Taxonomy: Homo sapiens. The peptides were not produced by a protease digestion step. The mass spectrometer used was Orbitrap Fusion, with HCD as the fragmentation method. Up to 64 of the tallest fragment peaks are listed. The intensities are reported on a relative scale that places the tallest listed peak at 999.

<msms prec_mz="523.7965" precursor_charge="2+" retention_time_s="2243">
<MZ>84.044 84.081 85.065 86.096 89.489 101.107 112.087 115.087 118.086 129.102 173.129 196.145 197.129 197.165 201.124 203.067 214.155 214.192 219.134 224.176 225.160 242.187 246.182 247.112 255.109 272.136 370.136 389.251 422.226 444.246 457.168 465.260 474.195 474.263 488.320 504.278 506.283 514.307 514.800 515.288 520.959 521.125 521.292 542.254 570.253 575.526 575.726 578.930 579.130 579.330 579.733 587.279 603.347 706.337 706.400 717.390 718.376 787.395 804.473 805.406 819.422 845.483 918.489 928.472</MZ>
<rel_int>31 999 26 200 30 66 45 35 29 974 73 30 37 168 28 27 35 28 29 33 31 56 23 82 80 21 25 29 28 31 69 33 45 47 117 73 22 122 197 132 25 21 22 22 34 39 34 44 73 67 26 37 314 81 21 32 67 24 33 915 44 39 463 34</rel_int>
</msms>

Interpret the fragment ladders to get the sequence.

Precursor: m/z 523.7965; charge: 2+; neutral mass: 1045.578 Da.

We read the y series from the C-terminus, starting from water plus a proton (19.018):
y1 118.086: +99.068 = V
y2 219.134: +101.048 = T
y4 488.320: +269.186 = a gap that could be L/I + R
y5 603.347: +115.027 = D
y6 718.376: +115.029 = D
y7 805.406: +87.030 = S
y8 918.489: +113.083 = L/I
End of the y ladder to MH+: 128.10 = K

The b ladder begins at 1.007 (a proton) and is read from the N-terminus:
b2 242.187: +241.180 = a gap that could be K + L/I
b4 444.246: +202.059 = a gap that could be A + M, or C + V, or D + S

Combined: KLSDD<269.186>TV. These steps give only the mass of each gap. L is written for L/I.

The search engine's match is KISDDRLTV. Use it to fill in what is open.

269.186 Da is RL, whose residues add up to 269.185.
The peptide's calculated mass is 1045.577 Da.

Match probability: 99%
Interpreted peaks:
84.081,immonium K-17
805.406,y7
918.489,y8
603.347,y5
86.096,immonium L/I
515.288,prec-17^2
488.320,y4
718.376,y6
101.107,a1
242.187,b2
474.195,SDDR internal
112.087,immonium R-17
224.176,b2-18
465.260,b8^2
225.160,b2-17
444.246,b4
118.086,y1
219.134,y2
201.124,y2-18
214.192,a2
203.067,SD internal
787.395,y7-18
272.136,DR internal